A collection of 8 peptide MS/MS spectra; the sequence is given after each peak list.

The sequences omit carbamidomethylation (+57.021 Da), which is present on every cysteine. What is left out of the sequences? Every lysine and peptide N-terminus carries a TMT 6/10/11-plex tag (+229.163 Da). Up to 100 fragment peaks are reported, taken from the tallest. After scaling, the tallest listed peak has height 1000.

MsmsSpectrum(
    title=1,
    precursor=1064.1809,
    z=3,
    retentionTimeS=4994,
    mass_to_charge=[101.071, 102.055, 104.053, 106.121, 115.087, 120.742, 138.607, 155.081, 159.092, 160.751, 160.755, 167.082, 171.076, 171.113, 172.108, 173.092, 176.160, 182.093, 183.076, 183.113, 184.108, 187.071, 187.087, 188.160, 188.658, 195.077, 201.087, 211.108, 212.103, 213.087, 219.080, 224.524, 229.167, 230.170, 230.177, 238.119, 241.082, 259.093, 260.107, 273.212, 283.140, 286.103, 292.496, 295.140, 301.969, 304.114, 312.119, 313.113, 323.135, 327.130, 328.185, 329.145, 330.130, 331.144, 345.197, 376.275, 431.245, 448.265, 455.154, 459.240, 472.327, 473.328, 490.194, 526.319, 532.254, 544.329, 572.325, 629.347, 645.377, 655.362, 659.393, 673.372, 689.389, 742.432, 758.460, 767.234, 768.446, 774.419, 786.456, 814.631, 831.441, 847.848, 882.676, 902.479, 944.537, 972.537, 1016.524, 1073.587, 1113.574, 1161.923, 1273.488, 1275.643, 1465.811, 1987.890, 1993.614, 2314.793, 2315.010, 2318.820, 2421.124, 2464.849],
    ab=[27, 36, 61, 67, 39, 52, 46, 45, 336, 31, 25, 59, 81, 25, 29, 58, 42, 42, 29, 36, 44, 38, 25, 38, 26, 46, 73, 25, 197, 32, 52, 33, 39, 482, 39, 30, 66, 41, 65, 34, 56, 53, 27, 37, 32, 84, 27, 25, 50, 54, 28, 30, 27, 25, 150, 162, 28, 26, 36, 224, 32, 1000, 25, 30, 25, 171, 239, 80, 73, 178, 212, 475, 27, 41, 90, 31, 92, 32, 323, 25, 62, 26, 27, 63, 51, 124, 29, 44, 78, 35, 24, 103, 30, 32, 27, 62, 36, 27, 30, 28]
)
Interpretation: DNLTLWTSDMQAEEVDPNAGDGEPK
Match confidence: 99%
Peak annotations:
m/z 473.328: y2
m/z 230.170: intact tag
m/z 673.372: b4
m/z 159.092: Imm-W
m/z 786.456: b5
m/z 572.325: b3
m/z 459.240: b2
m/z 659.393: y4
m/z 212.103: internal PN
m/z 655.362: b4-H2O
m/z 544.329: a3
m/z 376.275: y1
m/z 345.197: b1
m/z 972.537: b6
m/z 1275.643: b9
m/z 768.446: b5-H2O
m/z 758.460: a5
m/z 304.114: internal TSD
m/z 1113.574: y9
m/z 201.087: internal AE
m/z 645.377: a4
m/z 241.082: internal EE-H2O
m/z 260.107: internal MQ
m/z 902.479: y7
m/z 831.441: y6
m/z 104.053: Imm-M
m/z 173.092: internal AE-CO
m/z 283.140: internal PNA
m/z 327.130: internal DPN
m/z 286.103: internal TSD-H2O
m/z 944.537: a6
m/z 1073.587: b7
m/z 184.108: internal PN-CO
m/z 259.093: internal EE
m/z 187.071: internal GE
m/z 102.055: Imm-E
m/z 213.087: internal DP
m/z 774.419: y5
m/z 329.145: internal QAE
m/z 183.076: internal AE-H2O
m/z 1016.524: y8
m/z 431.245: a2
m/z 312.119: internal AEE-H2O
m/z 330.130: internal AEE
m/z 101.071: Imm-Q
m/z 331.144: internal MQA
m/z 490.194: internal WTSD

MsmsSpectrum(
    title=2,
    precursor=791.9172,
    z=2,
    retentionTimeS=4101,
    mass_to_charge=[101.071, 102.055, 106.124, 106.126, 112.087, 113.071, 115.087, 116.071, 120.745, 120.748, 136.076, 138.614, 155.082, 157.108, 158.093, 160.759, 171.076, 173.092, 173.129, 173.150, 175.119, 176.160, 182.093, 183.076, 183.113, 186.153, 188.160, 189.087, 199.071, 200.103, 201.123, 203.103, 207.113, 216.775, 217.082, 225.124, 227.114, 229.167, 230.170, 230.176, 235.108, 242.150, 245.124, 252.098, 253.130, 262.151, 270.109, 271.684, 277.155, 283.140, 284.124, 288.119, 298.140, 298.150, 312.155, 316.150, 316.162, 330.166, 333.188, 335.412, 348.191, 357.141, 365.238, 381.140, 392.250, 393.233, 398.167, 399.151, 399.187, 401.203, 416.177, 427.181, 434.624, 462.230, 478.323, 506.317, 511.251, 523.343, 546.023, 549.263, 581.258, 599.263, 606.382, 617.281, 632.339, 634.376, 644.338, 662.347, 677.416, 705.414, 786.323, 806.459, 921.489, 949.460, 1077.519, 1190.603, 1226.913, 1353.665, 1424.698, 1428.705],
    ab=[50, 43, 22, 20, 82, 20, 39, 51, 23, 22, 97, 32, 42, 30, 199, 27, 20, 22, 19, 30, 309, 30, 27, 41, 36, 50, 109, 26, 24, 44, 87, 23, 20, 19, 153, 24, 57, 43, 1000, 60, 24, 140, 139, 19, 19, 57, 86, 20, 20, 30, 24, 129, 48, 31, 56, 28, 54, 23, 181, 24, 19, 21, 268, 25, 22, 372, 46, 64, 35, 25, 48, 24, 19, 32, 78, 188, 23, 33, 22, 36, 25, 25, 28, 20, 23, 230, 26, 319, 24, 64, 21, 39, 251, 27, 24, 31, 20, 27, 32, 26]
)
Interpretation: YIQATDLSEASR
Match confidence: 99%
Peak annotations:
m/z 230.170: intact tag
m/z 393.233: b1
m/z 662.347: y6
m/z 175.119: y1
m/z 365.238: a1
m/z 921.489: b6
m/z 634.376: b3
m/z 158.093: y1-NH3
m/z 506.317: b2
m/z 333.188: y3
m/z 217.082: internal TD
m/z 242.150: internal IQ
m/z 245.124: y2-NH3
m/z 288.119: internal ATD
m/z 136.076: Imm-Y
m/z 201.123: internal LS
m/z 270.109: internal ATD-H2O
m/z 112.087: Imm-R-NH3
m/z 478.323: a2
m/z 705.414: b4
m/z 262.151: y2
m/z 312.155: internal TDL-H2O
m/z 316.162: y3-NH3
m/z 101.071: Imm-Q
m/z 416.177: internal QATD
m/z 298.140: internal DLS-H2O
m/z 200.103: internal QA
m/z 102.055: Imm-E
m/z 155.082: internal AT-H2O
m/z 806.459: b5
m/z 549.263: y5
m/z 183.113: internal LS-H2O
m/z 462.230: y4
m/z 1190.603: y11
m/z 157.108: y1-H2O
m/z 316.150: internal DLS
m/z 606.382: a3
m/z 949.460: y9
m/z 644.338: y6-H2O
m/z 189.087: internal TD-CO
m/z 401.203: internal ATDL
m/z 1077.519: y10
m/z 677.416: a4
m/z 199.071: internal TD-H2O
m/z 330.166: internal TDL
m/z 173.092: internal AT
m/z 173.129: internal LS-CO

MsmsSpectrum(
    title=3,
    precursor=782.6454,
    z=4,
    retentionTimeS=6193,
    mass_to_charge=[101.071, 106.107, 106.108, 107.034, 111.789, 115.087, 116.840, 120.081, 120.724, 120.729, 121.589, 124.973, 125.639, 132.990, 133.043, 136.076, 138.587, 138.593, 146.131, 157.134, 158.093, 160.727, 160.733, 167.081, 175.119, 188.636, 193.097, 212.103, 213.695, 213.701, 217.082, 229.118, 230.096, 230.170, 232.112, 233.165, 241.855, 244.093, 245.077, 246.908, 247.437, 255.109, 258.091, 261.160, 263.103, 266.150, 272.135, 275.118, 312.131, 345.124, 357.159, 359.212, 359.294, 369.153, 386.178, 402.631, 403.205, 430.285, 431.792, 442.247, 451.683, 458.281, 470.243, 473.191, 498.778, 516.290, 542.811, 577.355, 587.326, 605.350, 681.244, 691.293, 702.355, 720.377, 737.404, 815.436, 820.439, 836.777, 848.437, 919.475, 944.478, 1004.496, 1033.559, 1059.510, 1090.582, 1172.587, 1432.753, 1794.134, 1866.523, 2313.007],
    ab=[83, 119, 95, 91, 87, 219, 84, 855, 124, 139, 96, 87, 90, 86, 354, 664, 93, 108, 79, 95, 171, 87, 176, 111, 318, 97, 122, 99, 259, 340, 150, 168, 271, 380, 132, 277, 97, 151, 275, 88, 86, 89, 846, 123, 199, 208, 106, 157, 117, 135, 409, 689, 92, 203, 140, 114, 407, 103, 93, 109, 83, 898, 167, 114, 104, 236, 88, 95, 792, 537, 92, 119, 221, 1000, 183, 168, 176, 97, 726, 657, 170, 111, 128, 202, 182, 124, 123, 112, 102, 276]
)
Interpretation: EVFDQAIGYSPCVLFIDEIDAIGGNR
Match confidence: 99%
Peak annotations:
m/z 720.377: b4
m/z 458.281: b2
m/z 120.081: Imm-F
m/z 258.091: internal PC
m/z 587.326: y6
m/z 848.437: b5
m/z 359.212: b1
m/z 136.076: Imm-Y
m/z 919.475: b6
m/z 605.350: b3
m/z 357.159: internal PCV
m/z 403.205: y4
m/z 230.170: intact tag
m/z 133.043: Imm-C(cam)
m/z 175.119: y1
m/z 233.165: internal LF-CO
m/z 245.077: internal DE
m/z 230.096: internal PC-CO
m/z 516.290: y5
m/z 702.355: y7
m/z 1059.510: y10
m/z 263.103: internal FD
m/z 820.439: a5
m/z 158.093: y1-NH3
m/z 944.478: y9
m/z 229.118: internal ID
m/z 815.436: y8
m/z 470.243: internal PCVL
m/z 244.093: internal DQ
m/z 217.082: internal DE-CO
m/z 386.178: y4-NH3
m/z 345.124: internal SPC
m/z 1172.587: y11
m/z 1432.753: y13
m/z 261.160: internal LF
m/z 473.191: internal DEID
m/z 272.135: y2-NH3
m/z 430.285: a2
m/z 577.355: a3
m/z 101.071: Imm-Q

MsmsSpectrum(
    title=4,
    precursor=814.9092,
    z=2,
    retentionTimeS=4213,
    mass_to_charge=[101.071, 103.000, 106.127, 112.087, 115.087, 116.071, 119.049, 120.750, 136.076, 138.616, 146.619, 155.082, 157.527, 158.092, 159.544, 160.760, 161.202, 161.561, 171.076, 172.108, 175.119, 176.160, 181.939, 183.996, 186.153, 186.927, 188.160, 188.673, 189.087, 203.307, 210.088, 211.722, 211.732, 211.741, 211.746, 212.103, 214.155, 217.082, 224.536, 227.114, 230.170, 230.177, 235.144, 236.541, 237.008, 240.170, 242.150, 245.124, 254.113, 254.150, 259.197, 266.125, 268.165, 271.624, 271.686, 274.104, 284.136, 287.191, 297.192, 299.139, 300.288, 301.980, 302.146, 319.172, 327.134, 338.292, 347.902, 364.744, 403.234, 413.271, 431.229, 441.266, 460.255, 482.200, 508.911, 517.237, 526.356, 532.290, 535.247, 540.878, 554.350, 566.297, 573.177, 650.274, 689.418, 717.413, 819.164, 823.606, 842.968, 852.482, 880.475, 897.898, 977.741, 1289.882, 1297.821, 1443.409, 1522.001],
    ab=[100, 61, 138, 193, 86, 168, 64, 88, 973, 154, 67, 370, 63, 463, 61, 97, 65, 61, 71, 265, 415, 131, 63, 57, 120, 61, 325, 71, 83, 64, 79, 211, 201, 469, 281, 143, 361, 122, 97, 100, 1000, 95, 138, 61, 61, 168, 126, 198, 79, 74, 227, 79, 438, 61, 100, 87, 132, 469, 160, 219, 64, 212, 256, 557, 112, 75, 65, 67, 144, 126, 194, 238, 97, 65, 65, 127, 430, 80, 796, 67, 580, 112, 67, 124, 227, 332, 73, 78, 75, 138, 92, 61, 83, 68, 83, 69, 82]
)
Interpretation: GPGLYYVDSEGSR
Match confidence: 99%
Peak annotations:
m/z 230.170: intact tag
m/z 136.076: Imm-Y
m/z 535.247: y5
m/z 554.350: b4
m/z 319.172: y3
m/z 287.191: b1
m/z 158.092: y1-NH3
m/z 268.165: internal PGL
m/z 526.356: a4
m/z 175.119: y1
m/z 717.413: b5
m/z 302.146: y3-NH3
m/z 441.266: b3
m/z 259.197: a1
m/z 689.418: a5
m/z 245.124: y2-NH3
m/z 431.229: internal PGLY
m/z 112.087: Imm-R-NH3
m/z 852.482: a6
m/z 517.237: y5-H2O
m/z 413.271: a3
m/z 650.274: y6
m/z 880.475: b6
m/z 274.104: internal SEG

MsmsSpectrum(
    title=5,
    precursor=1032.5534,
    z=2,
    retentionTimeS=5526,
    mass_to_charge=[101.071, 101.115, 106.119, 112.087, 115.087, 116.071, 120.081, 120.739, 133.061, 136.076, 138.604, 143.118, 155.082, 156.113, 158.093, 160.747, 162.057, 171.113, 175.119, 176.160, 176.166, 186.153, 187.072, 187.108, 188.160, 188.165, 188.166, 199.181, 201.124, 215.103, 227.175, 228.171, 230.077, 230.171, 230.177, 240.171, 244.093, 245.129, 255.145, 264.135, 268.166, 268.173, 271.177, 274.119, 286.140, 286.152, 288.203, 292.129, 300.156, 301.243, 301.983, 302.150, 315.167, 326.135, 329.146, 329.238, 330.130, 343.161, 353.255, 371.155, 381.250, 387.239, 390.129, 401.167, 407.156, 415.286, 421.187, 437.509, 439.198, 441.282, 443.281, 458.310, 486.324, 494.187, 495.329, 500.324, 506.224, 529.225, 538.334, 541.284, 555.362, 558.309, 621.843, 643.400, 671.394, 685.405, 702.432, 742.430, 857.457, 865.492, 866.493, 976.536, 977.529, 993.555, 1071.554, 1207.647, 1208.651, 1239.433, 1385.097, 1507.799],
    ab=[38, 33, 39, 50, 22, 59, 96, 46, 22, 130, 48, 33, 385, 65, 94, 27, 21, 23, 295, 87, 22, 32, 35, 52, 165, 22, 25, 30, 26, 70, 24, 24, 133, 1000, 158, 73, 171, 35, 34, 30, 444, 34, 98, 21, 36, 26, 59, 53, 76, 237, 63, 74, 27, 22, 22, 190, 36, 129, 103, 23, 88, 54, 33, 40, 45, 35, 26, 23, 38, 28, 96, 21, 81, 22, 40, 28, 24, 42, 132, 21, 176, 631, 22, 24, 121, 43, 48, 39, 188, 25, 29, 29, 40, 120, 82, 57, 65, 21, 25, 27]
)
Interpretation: VNDIADVDQYFPGLLR
Match confidence: 99%
Peak annotations:
m/z 230.171: intact tag
m/z 558.309: b3
m/z 268.166: internal PGL
m/z 175.119: y1
m/z 301.243: a1
m/z 329.238: b1
m/z 857.457: b6
m/z 555.362: y5
m/z 538.334: y5-NH3
m/z 136.076: Imm-Y
m/z 343.161: internal NDI
m/z 671.394: b4
m/z 993.555: y8
m/z 271.177: y2-NH3
m/z 120.081: Imm-F
m/z 443.281: b2
m/z 158.093: y1-NH3
m/z 381.250: internal PGLL
m/z 1071.554: b8
m/z 300.156: internal DIA
m/z 302.150: internal FPG
m/z 1208.651: y10 isotope
m/z 288.203: y2
m/z 1207.647: y10
m/z 112.087: Imm-R-NH3
m/z 702.432: y6
m/z 407.156: internal DQY
m/z 685.405: y6-NH3
m/z 401.167: internal ADVD
m/z 742.430: b5
m/z 101.071: Imm-Q
m/z 439.198: internal QYF
m/z 330.130: internal DVD
m/z 286.140: internal ADV
m/z 415.286: a2
m/z 441.282: y4-NH3
m/z 865.492: y7
m/z 643.400: a4
m/z 506.224: internal VDQY
m/z 458.310: y4
m/z 541.284: b3-NH3

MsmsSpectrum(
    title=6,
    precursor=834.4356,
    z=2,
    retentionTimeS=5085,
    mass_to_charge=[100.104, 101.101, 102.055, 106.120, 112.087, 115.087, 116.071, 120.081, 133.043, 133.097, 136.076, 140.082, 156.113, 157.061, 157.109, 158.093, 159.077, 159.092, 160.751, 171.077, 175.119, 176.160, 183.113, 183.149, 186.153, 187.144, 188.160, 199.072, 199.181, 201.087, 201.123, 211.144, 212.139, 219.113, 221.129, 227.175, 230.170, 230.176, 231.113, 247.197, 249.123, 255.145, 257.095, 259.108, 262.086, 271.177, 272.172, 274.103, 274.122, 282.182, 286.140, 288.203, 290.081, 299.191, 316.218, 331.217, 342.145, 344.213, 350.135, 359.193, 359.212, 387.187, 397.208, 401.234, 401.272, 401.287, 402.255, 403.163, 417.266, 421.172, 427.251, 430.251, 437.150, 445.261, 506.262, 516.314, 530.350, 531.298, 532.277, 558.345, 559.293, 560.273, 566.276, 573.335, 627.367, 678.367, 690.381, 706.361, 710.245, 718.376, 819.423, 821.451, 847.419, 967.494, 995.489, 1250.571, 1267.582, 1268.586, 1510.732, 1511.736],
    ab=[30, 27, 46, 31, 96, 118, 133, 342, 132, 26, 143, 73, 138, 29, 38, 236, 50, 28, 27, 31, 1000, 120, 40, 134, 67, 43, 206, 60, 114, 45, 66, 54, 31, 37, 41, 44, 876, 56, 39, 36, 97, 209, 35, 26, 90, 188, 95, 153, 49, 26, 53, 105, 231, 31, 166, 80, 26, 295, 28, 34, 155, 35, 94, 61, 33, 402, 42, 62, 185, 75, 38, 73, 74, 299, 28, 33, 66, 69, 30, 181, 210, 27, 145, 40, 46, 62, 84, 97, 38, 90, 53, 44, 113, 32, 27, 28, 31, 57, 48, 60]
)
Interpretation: NTLCEFTGDILR
Match confidence: 99%
Peak annotations:
m/z 175.119: y1
m/z 230.170: intact tag
m/z 401.287: y3
m/z 120.081: Imm-F
m/z 445.261: b2
m/z 344.213: b1
m/z 158.093: y1-NH3
m/z 271.177: y2-NH3
m/z 417.266: a2
m/z 558.345: b3
m/z 316.218: a1
m/z 274.103: internal TGD
m/z 133.043: Imm-C(cam)
m/z 847.419: b5
m/z 288.203: y2
m/z 112.087: Imm-R-NH3
m/z 718.376: b4
m/z 690.381: a4
m/z 421.172: internal FTGD
m/z 437.150: internal CEF
m/z 530.350: a3
m/z 403.163: internal LCE
m/z 819.423: a5
m/z 286.140: internal GDI
m/z 102.055: Imm-E
m/z 821.451: y7
m/z 573.335: y5
m/z 427.251: b2-H2O
m/z 157.109: y1-H2O
m/z 387.187: internal TGDI
m/z 516.314: y4
m/z 1267.582: b9

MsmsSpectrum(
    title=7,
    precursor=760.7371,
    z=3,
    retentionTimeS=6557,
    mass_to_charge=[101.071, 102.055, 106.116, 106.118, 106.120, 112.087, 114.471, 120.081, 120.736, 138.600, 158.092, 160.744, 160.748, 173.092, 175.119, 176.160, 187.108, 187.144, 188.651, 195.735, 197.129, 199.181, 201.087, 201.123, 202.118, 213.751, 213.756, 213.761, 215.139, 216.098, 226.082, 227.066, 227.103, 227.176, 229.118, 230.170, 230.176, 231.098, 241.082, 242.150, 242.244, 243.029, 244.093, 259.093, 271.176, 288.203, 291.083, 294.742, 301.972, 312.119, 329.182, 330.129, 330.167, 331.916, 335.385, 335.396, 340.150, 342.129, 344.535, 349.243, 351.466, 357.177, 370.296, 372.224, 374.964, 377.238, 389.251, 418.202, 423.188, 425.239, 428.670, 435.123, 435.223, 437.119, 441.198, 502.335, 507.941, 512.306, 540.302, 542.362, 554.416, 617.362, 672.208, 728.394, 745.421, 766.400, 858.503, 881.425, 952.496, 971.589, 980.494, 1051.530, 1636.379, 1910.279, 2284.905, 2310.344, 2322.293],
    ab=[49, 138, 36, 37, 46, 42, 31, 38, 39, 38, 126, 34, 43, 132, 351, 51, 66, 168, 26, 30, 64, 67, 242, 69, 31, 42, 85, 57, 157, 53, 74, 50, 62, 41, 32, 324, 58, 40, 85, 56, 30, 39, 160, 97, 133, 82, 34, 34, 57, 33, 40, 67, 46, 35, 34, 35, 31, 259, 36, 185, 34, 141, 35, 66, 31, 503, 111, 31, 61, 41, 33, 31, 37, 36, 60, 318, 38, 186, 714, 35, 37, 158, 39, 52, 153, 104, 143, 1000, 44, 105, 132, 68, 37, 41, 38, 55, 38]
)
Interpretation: FYPEDVAEELIQDITLR
Match confidence: 99%
Peak annotations:
m/z 881.425: b5
m/z 540.302: b2
m/z 377.238: b1
m/z 175.119: y1
m/z 230.170: intact tag
m/z 502.335: y4
m/z 342.129: internal PED
m/z 201.087: internal AE
m/z 512.306: a2
m/z 349.243: a1
m/z 187.144: internal IT-CO
m/z 244.093: internal QD
m/z 617.362: y5
m/z 215.139: internal IT
m/z 745.421: y6
m/z 858.503: y7
m/z 357.177: internal IQD
m/z 102.055: Imm-E
m/z 271.176: y2-NH3
m/z 173.092: internal AE-CO
m/z 980.494: b6
m/z 158.092: y1-NH3
m/z 389.251: y3
m/z 971.589: y8
m/z 766.400: b4
m/z 259.093: internal EE
m/z 241.082: internal EE-H2O
m/z 288.203: y2
m/z 201.123: internal DI-CO
m/z 1051.530: b7
m/z 330.129: internal AEE
m/z 199.181: internal LI-CO
m/z 372.224: y3-NH3
m/z 197.129: internal IT-H2O
m/z 227.103: internal PE
m/z 441.198: internal PEDV
m/z 242.150: internal IQ
m/z 216.098: internal QD-CO
m/z 728.394: y6-NH3
m/z 101.071: Imm-Q
m/z 330.167: internal DIT
m/z 952.496: a6
m/z 112.087: Imm-R-NH3
m/z 227.176: internal LI
m/z 231.098: internal EE-CO
m/z 120.081: Imm-F
m/z 312.119: internal AEE-H2O
m/z 229.118: internal DI

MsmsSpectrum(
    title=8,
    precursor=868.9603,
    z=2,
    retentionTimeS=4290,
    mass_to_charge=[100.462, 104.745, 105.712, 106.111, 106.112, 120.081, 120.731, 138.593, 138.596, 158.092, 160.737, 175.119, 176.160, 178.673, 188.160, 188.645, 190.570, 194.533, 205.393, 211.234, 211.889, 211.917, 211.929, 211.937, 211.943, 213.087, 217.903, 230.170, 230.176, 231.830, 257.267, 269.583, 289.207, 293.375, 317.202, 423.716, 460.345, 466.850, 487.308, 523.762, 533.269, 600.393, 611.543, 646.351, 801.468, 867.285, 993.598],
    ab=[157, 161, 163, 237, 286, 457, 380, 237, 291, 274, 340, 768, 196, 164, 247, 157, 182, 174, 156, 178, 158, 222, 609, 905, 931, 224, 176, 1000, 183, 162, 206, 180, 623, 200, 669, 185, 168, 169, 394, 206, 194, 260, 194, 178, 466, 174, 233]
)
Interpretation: SIGLSNFNAAQTER
Match confidence: 90%
Peak annotations:
m/z 230.170: intact tag
m/z 175.119: y1
m/z 317.202: b1
m/z 289.207: a1
m/z 801.468: b6
m/z 120.081: Imm-F
m/z 487.308: b3
m/z 158.092: y1-NH3
m/z 600.393: b4
m/z 533.269: y4

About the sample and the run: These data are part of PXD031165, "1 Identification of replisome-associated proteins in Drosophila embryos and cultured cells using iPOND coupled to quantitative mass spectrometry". The biological source of the sample is Drosophila melanogaster. EdU pulse (about 10 min) or thymidine chase (30 min), formaldehyde fixation, click biotinylation, streptavidin capture; trypsin digestion, TMT10plex labelling, MudPIT LC-MS/MS on Exploris 480 (embryos) or Q Exactive HF (S2 cells), Proteome Discoverer search results. Sample details: material: whole embryos; time: 3-5 h after egg laying (post-MZT); extract: iPOND streptavidin pull-down of EdU-labelled nascent chromatin; multiplexed conditions: EdU pulse and thymidine chase replicates. The digestion used trypsin. Fragmentation was carried out by HCD.